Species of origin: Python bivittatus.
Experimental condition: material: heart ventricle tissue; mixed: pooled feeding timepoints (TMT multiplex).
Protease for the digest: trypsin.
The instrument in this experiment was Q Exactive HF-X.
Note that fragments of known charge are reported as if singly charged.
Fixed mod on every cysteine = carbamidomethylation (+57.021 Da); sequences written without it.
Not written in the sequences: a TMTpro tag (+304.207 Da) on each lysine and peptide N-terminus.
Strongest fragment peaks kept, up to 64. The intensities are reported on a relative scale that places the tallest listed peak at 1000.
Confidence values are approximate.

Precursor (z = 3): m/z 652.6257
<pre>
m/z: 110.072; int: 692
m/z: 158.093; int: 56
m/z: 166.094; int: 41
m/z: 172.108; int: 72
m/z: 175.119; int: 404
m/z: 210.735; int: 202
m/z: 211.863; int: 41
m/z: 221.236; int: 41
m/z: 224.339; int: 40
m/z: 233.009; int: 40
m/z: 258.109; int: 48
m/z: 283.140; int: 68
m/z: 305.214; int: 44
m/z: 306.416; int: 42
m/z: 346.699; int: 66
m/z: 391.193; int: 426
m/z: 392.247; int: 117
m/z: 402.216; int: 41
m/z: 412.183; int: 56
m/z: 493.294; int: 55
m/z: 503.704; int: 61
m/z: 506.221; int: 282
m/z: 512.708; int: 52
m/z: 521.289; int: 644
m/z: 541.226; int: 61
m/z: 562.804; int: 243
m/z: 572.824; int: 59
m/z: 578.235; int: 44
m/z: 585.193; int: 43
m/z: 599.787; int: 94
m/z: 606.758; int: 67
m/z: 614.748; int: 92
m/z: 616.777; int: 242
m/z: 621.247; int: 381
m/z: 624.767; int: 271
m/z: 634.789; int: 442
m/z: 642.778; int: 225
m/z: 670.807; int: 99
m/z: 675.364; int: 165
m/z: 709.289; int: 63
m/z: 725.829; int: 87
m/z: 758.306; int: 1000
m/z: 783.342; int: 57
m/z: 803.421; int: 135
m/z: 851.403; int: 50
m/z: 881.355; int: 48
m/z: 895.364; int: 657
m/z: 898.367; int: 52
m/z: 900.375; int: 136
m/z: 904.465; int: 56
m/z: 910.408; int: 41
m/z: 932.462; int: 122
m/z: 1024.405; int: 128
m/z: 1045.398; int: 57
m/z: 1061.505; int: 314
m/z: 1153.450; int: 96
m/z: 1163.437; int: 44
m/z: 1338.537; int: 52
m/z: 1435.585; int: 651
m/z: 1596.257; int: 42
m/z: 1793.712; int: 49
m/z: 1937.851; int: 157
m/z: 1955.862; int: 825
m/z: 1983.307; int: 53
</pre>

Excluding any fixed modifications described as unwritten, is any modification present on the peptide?
None.

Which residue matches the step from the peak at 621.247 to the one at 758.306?
Observed difference: 137.059. Matching residue: histidine (H). Residue mass: 137.059.

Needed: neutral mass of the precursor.
1954.855 Da, i.e. (m/z − 1.00728) × 3.

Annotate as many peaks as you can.
| m/z | ion |
|---|---|
| 110.072 | imm. H |
| 158.093 | y1-NH3 |
| 175.119 | y1 |
| 258.109 | QE internal |
| 283.140 | PGQ internal |
| 305.214 | intact tag |
| 391.193 | y3 |
| 392.247 | b1 |
| 412.183 | EPGQ internal |
| 493.294 | a2 |
| 503.704 | y8-H2O^2+ |
| 506.221 | y4 |
| 512.708 | y8^2+ |
| 521.289 | b2 |
| 541.226 | PGQEE internal |
| 599.787 | b8^2+ |
| 621.247 | y5 |
| 675.364 | b4 |
| 709.289 | y12-H2O^2+ |
| 725.829 | b10^2+ |
| 758.306 | y6 |
| 783.342 | b11^2+ |
| 803.421 | b5 |
| 895.364 | y7 |
| 904.465 | a6 |
| 932.462 | b6 |
| 1024.405 | y8 |
| 1061.505 | b7 |
| 1153.450 | y9 |
| 1338.537 | y11 |
| 1435.585 | y12 |
| 1955.862 | precursor |

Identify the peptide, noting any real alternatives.
SEPGQEEHHDDSER [near certain]

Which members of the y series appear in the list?
y1, y3, y4, y5, y6, y7, y8, y9, y11 and y12.

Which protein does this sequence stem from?
Fetuin-B-like (LOC103055492, A0A9F5JBC1), residues 273 to 286; it is shared, with other genes numbering 1.

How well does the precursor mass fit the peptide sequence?
The mass error is -1.3 ppm, as the calculated m/z is 652.6265.